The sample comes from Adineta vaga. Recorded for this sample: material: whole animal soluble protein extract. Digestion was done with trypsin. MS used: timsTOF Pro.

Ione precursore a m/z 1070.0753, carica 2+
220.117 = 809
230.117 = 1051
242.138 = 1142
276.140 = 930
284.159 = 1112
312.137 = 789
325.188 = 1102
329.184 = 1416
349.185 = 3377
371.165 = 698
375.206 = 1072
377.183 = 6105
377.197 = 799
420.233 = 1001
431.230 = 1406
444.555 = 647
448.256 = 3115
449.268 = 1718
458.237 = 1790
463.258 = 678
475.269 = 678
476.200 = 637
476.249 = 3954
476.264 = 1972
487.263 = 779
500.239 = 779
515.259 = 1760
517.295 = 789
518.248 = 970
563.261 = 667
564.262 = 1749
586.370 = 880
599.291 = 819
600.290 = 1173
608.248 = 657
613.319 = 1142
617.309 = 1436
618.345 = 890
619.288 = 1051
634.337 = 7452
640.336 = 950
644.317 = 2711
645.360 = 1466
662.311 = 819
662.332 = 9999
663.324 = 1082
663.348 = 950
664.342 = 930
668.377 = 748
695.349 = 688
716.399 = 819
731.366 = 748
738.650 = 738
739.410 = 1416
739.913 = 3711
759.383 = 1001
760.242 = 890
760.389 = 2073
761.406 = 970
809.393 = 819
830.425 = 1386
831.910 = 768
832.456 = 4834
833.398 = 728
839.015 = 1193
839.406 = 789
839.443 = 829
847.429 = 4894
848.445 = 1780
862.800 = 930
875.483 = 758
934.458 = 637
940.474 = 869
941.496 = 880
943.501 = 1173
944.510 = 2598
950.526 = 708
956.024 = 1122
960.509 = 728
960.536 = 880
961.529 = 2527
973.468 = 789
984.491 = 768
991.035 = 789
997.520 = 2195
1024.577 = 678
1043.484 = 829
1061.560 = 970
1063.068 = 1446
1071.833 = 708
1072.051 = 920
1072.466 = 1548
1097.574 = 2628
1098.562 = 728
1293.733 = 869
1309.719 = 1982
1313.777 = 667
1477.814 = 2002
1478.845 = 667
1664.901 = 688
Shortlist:
  TGAFVWPALVHIMAQEQLK - tentative, 50%
  TGAFVWPAIVHIMAQEQLK - tentative, 50%
Annotation for the leading candidate:
* 230.12 = b3
* 349.19 = a4
* 377.18 = b4
* 448.26 = a5
* 458.24 = b5-H2O
* 476.25 = b5
* 517.30 = y4
* 634.34 = a6
* 644.32 = b6-H2O
* 645.36 = y5
* 662.33 = b6
* 716.40 = y6
* 739.41 = y13^2
* 759.38 = b7
* 830.43 = b8
* 832.46 = y14^2
* 847.43 = y7
* 940.47 = b17^2
* 943.50 = b9
* 960.51 = y8
* 991.04 = y17^2
* 1024.58 = b10-H2O
* 1061.56 = precursor-NH3^2
* 1097.57 = y9
* 1309.72 = y11
* 1477.81 = y13